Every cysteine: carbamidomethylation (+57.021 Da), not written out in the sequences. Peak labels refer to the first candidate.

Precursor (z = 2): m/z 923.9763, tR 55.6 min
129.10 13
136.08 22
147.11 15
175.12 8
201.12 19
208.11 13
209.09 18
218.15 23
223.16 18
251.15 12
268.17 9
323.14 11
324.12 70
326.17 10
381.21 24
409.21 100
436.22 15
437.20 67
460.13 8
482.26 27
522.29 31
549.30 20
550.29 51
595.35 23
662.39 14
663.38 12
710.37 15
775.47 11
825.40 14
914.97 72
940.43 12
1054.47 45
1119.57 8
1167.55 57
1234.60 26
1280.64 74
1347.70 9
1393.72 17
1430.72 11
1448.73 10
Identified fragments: {"147.11": "y1 +K", "218.15": "y2 +A", "381.21": "y3 +Y", "482.26": "y4 +T", "595.35": "y5 +L", "710.37": "y6 +D", "825.40": "y7 +D", "940.43": "y8 +D", "1054.47": "y9 +N", "1167.55": "y10 +L", "1280.64": "y11 +L", "1393.72": "y12 +I", "129.10": "y1-H2O", "201.12": "y2-NH3", "208.11": "b2-H2O", "209.09": "b2-NH3", "323.14": "b3-H2O", "324.12": "b3-NH3", "436.22": "b4-H2O", "437.20": "b4-NH3", "549.30": "b5-H2O", "550.29": "b5-NH3", "662.39": "b6-H2O", "663.38": "b6-NH3", "775.47": "b7-H2O", "1119.57": "b10-H2O", "1234.60": "b11-H2O", "1448.73": "b13-H2O", "914.97": "parent-H2O²⁺", "326.17": "int. PDL", "460.13": "int. NDDD", "136.08": "immonium Y"}
Proposed peptide: QPDLILLNDDDLTYAK (0.99)
Theoretical neutral mass: 1845.9360 Da
Error: +1.1 ppm
Matched intensity: 81%
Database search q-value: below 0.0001
Protein: Aminopeptidase N (FRAAL1858, Q0RPM3)
Residues: 524-539
Organism: Frankia alni
Observed mass: 1845.938 Da

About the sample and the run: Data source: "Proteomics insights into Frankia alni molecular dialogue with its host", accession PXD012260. Organism of origin: Frankia alni ACN14a. Conditions of this sample: strain: ACN14a. The proteins were cleaved with trypsin. What were the spectra measured on? Q Exactive.